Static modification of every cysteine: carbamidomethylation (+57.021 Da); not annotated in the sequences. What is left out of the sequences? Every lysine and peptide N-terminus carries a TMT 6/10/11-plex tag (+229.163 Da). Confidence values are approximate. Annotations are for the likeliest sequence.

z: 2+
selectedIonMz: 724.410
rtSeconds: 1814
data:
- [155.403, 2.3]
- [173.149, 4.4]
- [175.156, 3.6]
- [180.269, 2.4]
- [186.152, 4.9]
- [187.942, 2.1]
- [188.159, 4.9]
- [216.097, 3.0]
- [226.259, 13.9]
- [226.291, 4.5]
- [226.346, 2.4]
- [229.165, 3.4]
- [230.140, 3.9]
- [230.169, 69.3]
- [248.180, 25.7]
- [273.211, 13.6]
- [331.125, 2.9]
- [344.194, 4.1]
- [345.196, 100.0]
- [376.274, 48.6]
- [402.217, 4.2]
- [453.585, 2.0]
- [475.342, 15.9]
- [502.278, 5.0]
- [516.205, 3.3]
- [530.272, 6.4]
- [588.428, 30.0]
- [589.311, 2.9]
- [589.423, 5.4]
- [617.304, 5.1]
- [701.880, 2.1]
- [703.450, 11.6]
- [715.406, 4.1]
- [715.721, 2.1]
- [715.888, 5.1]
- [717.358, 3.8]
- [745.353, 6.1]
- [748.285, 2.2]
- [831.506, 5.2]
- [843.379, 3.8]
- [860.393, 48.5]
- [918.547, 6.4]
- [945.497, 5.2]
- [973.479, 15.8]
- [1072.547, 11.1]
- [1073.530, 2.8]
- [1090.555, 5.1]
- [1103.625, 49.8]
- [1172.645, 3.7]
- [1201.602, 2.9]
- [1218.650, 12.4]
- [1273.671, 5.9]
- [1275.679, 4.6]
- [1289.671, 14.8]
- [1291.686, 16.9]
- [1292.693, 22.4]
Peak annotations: 216.097 [int QS] | 230.169 [tag ion] | 331.125 [int SQD] | 345.196 [b(1)] | 376.274 [y(1)] | 402.217 [b(2)] | 475.342 [y(2)] | 502.278 [a(3)] | 530.272 [b(3)] | 588.428 [y(3)] | 589.311 [a(4)] | 617.304 [b(4)] | 703.450 [y(4)] | 715.406 [prec-H2O++] | 715.888 [prec-NH3++] | 831.506 [y(5)] | 843.379 [b(6)-NH3] | 860.393 [b(6)] | 918.547 [y(6)] | 973.479 [b(7)] | 1072.547 [b(8)] | 1103.625 [y(8)]
Likeliest peptide: N(+0.98)GQSQDLVK
How sure: 99%
Calculated mass: 1446.8084 Da; Share of listed intensity explained: 67%; Cleavages seen: 8 of 8; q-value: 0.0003; Taxon: Homo sapiens; Measured neutral mass: 1446.805 Da

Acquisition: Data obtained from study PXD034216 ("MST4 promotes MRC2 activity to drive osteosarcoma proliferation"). Sampled organism(s): Homo sapiens. The sample: strain: SaOS-2; material: osteosarcoma cells; tmt mix: MST4 overexpression and empty vector control, three replicates each. The proteins were cleaved with trypsin. Instrument: Orbitrap Fusion (fragmentation by HCD).